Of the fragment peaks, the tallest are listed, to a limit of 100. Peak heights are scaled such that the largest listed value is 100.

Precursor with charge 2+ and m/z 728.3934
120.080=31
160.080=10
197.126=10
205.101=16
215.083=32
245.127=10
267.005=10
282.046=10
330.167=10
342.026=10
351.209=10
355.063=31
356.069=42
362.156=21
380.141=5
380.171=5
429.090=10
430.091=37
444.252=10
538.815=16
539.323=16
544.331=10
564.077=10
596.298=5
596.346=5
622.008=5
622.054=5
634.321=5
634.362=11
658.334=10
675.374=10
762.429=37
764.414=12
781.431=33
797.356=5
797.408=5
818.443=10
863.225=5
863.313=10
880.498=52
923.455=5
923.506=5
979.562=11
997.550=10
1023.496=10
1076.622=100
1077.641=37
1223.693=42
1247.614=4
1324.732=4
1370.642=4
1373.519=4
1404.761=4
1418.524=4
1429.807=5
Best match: MTFPVVFGLAAFR [secure]
Chemical formula: C71H106N16O15S | Theoretical neutral mass: 1454.7744 Da | Mass error: -1.5 ppm | Explained intensity: 47% | Order not fixed by the main ion series: G8-R13
What each peak is:
120.080	immonium F
197.126	internal-PV
205.101	a2
215.083	b2-H2O
245.127	internal-FP
362.156	b3-H2O
538.815	y10^2+
634.362	y6
764.414	y7-NH3
781.431	y7
880.498	y8
979.562	y9
1076.622	y10
1223.693	y11
1324.732	y12

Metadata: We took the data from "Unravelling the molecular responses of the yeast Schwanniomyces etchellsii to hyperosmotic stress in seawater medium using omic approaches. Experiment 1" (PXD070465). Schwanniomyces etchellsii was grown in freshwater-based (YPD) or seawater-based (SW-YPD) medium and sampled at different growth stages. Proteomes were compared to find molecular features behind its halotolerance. Sample details: organism: Schwanniomyces etchellsii; strain: CECT 11406; material: yeast cells. The protease here was trypsin. The data come from TripleTOF 6600+.